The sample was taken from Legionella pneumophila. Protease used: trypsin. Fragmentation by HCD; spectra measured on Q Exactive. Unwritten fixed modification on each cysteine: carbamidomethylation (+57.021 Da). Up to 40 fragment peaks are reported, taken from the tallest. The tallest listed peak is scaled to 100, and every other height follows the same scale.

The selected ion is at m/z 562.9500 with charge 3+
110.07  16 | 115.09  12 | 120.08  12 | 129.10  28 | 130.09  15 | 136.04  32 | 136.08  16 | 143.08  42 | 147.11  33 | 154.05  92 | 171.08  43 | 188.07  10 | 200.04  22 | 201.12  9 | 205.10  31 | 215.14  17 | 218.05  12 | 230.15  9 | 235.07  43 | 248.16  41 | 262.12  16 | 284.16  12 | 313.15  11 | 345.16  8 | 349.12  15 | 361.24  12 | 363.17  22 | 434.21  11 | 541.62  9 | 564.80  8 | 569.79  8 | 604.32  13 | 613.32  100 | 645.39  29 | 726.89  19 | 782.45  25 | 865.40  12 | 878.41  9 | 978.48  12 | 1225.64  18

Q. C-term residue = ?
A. Lysine, written K.

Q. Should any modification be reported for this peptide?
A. Yes. The peptide carries the following: oxidation on M2.

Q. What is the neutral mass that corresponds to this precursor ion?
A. The expression (m/z − 1.00728) × 3 evaluates to 1685.828 Da.

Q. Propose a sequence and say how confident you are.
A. SM[Oxidation]GGIPTNMHGQVITK
How sure: 99%
Alternative assignments: n/a

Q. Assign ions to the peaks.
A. y1 = 147.11 | y2 = 248.16 | y3 = 361.24 | y6 = 645.39 | y7 = 782.45 | y10(2+) = 564.80 | y11 = 1225.64 | y11(2+) = 613.32 | y14(2+) = 726.89 | b2 = 235.07 | b4 = 349.12 | y1-H2O = 129.10 | y1-NH3 = 130.09 | y2-H2O = 230.15 | y11-H2O(2+) = 604.32 | b2-CH4SO = 171.08 | precursor-CH4SO(3+) = 541.62 | internal-IT = 215.14 | internal-PTN = 313.15 | Imm-H = 110.07

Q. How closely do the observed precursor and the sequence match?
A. The calculated m/z equals 562.9482; accordingly, the error equals +3.1 ppm.